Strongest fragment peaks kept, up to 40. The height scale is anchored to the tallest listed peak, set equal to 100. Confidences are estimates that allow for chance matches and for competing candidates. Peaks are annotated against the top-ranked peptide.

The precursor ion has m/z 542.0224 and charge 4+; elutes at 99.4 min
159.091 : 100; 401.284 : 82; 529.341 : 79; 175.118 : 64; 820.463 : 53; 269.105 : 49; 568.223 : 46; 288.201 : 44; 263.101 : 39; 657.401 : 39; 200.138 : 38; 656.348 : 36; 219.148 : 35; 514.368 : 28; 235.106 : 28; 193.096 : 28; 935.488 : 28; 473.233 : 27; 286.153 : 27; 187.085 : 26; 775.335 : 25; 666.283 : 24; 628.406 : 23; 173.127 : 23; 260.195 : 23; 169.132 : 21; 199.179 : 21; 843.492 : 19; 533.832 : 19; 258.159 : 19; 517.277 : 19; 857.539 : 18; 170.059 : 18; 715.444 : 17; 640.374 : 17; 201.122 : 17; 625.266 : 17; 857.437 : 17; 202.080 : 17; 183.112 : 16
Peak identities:
y3: 401.284
y1: 175.118
b2: 269.105
b10^2: 568.223
y2: 288.201
y4: 514.368
b12-18^2: 666.283
y5: 628.406
y6: 715.444
Match: MHDEDVVHGDLTTSNILLR - high
Modifications: none
Molecular formula: C91H149N27O32S
Error: +1.0 ppm
Explained intensity: 29%
Bond coverage: 8 of 18
Source protein: non-specific serine/threonine protein kinase (TP53RK, A0A671YH52)
Protein positions: 134-152
Species: Sparus aurata
Precursor neutral mass: 2164.060 Da
Residues the ladder does not order: M1-H2, D3-D10, L11-T13

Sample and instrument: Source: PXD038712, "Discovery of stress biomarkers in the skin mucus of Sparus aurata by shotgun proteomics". The sample is from Sparus aurata. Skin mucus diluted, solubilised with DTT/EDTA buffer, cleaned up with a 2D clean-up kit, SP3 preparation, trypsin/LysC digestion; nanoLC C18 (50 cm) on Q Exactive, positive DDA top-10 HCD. Sample details: material: skin mucus; treatment: hypoxia. The peptides come from proteins digested with trypsin. Recorded on Q Exactive.